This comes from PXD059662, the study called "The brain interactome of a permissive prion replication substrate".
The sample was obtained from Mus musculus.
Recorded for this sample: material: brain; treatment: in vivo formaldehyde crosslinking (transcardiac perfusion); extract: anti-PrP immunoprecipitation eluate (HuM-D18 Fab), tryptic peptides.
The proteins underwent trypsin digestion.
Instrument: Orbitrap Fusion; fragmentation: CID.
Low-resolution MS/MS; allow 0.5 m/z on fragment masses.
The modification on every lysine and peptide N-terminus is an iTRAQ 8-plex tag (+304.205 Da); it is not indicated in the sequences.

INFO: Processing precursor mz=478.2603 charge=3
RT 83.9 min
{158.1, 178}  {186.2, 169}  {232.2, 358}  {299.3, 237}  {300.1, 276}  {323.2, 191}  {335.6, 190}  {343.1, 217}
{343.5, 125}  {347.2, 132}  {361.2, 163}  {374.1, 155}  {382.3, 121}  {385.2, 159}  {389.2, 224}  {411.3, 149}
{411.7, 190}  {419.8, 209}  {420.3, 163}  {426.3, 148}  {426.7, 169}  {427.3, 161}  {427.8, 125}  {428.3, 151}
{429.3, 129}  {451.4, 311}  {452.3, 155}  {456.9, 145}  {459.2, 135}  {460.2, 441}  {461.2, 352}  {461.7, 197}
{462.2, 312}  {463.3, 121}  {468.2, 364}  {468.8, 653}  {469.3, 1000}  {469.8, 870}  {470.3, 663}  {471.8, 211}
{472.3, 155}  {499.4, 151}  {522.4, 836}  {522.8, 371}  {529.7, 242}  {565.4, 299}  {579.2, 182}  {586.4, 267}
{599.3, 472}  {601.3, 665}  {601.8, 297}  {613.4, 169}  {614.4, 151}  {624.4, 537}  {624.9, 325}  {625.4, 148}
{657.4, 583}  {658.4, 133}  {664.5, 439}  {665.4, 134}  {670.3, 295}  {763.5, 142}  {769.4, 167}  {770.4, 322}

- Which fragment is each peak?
  * 158.1 = y(1)-NH3
* 232.2 = y(2)
* 300.1 = y(5)²⁺
* 335.6 = y(6)²⁺
* 347.2 = y(3)
* 385.2 = y(7)²⁺
* 462.2 = y(4)
* 463.3 = y(4) M+1
* 565.4 = b(2)
* 599.3 = y(5)
* 601.3 = b(8)²⁺
* 664.5 = b(3)
* 665.4 = b(3) M+1
* 670.3 = y(6)
* 763.5 = b(4)
* 769.4 = y(7)

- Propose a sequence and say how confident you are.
  FLVVAHDDGR
Assignment confidence: 0.90
Alternatives: none found

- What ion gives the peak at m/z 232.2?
  m/z 232.2 represents y(2), namely the last 2 residues (GR), charge 1+.

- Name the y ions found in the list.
  y2, y3, y4, y5, y6 and y7.

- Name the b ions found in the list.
  b2, b3, b4 and b8.